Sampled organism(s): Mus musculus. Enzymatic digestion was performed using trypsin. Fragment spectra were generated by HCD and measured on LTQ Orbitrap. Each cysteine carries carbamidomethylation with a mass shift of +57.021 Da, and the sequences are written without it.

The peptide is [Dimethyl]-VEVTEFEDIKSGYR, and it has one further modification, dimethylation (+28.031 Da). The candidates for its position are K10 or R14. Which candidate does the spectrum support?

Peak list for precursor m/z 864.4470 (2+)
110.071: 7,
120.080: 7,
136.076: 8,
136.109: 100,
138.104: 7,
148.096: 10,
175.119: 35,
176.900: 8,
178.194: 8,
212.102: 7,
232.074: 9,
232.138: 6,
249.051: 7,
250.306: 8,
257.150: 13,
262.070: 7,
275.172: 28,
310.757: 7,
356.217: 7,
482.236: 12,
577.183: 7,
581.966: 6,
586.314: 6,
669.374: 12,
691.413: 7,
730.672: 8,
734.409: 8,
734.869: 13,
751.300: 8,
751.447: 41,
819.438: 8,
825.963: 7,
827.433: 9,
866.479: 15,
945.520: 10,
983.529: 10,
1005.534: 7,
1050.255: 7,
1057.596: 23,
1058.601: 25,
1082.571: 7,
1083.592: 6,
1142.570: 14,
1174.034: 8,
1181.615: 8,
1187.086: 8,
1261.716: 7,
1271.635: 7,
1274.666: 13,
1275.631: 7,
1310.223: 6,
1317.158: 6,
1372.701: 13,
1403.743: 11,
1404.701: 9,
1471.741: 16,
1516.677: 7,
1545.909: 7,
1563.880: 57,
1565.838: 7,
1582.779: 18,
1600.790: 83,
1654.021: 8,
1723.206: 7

The signal assigned to y(1) at 175.119 and y(4) at 482.236 is compatible with K10 and not with R14. The answer is K10, corresponding to [Dimethyl]-VEVTEFEDIK[Dimethyl]SGYR.

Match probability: 90%
Fragment annotation:
y(1): 175.119
y(4): 482.236
y(6): 751.447
y(7): 866.479
y(9): 1142.570
y(10): 1271.635
y(11): 1372.701
y(12): 1471.741
y(13): 1600.790
b(2): 257.150
b(3): 356.217
b(5): 586.314
y(6)-17: 734.409
y(13)-18: 1582.779
Imm-F: 120.080
Imm-Y: 136.076